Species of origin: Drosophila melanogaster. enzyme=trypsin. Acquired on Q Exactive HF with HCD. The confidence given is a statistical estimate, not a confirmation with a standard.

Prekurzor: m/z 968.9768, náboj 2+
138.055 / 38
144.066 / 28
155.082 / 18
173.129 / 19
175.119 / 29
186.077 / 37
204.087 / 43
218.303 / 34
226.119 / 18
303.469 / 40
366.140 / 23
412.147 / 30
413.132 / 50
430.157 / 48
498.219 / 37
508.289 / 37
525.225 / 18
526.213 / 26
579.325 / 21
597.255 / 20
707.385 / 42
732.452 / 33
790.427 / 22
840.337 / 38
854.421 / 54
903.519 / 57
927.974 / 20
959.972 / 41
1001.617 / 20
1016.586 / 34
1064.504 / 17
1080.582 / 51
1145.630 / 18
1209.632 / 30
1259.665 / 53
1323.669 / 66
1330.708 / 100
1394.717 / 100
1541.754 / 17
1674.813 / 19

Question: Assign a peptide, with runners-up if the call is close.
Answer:
  QADDIANEIIM[Oxidation]QAGLYR 99%

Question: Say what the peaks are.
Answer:
175.119	y1
508.289	y4
579.325	y5
707.385	y6
854.421	y7
1080.582	y9
1209.632	y10
1323.669	y11
1394.717	y12
430.157	b4
790.427	y7-CH4SO
1016.586	y9-CH4SO
1145.630	y10-CH4SO
1330.708	y12-CH4SO
412.147	b4-H2O
413.132	b4-NH3
526.213	b5-NH3
597.255	b6-NH3
840.337	b8-NH3
959.972	precursor-H2O(2+)

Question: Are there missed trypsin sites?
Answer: Count: 0.

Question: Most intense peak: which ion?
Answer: The ion at m/z 1394.717 is y12, corresponding to the last 12 residues (ANEIIMQAGLYR), charge 1+.

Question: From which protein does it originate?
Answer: GMP synthase (glutamine-hydrolyzing) (bur, Q9VIE7), residues 579 to 595.